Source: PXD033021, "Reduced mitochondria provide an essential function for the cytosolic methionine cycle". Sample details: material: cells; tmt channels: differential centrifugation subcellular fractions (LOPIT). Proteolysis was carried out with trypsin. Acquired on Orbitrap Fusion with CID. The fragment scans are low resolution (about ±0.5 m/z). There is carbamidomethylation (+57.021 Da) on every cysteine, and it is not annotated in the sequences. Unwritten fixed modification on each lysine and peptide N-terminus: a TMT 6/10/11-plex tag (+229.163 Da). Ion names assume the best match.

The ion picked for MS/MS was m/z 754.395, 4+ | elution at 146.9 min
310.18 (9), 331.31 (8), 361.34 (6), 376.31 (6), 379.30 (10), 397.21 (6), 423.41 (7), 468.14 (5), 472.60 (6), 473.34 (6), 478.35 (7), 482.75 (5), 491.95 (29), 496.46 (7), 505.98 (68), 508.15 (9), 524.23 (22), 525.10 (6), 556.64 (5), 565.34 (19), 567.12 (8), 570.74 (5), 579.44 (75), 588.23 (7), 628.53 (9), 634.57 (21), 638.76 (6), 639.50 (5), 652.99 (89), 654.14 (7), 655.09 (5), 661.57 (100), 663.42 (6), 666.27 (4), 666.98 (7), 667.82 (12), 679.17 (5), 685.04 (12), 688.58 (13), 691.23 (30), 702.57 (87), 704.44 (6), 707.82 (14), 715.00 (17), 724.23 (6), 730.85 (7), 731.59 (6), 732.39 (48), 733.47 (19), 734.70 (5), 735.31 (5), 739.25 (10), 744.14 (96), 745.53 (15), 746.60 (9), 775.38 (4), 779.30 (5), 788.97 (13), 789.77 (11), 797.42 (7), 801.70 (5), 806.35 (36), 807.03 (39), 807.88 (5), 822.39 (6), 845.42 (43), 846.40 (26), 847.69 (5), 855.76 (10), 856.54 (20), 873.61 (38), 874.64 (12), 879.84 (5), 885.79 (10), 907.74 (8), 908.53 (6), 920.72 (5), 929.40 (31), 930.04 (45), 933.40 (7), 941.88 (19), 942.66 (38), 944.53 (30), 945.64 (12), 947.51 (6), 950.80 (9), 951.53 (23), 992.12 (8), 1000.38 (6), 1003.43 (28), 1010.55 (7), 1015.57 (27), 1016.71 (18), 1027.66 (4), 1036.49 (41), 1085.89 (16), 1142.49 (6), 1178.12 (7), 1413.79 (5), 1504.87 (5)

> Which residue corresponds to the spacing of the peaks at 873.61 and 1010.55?
gap=136.94; residue=histidine (H); residue mass=137.06

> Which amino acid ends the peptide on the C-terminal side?
That is arginine (R).

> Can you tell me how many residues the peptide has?
24 residues long.

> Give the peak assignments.
652.99 -> b9²⁺ | 702.57 -> b10²⁺ | 579.44 -> b8²⁺ | 505.98 -> b7²⁺ | 732.39 -> y5 | 845.42 -> y6 | 1036.49 -> b17²⁺ | 873.61 -> b6 | 806.35 -> y14²⁺ | 929.40 -> y16²⁺ | 944.53 -> y7 | 1003.43 -> y17²⁺ | 1015.57 -> y8 | 846.40 -> y6 13C | 524.23 -> y3 | 733.47 -> y5 13C | 1016.71 -> y8 13C | 715.00 -> y18³⁺ | 1085.89 -> b18²⁺ | 707.82 -> y12²⁺ | 945.64 -> y7 13C | 874.64 -> b6 13C | 907.74 -> b14²⁺ | 331.31 -> y4²⁺ | 1010.55 -> b7 | 588.23 -> b3 | 423.41 -> y6²⁺ | 525.10 -> y3 13C | 361.34 -> y2 | 1413.79 -> y12 | 1504.87 -> b11

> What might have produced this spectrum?
NMILGDHFFVTPPDSVAVIAHYWR [99%]

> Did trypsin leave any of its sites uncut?
Zero missed sites.

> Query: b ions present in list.
b3, b6, b7, b8, b9, b10, b11, b14, b17 and b18.

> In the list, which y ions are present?
y2, y3, y4, y5, y6, y7, y8, y12, y14, y16, y17 and y18.

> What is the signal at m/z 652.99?
m/z 652.99 is identified as b9²⁺, representing the first 9 residues (NMILGDHFF), charge 2+.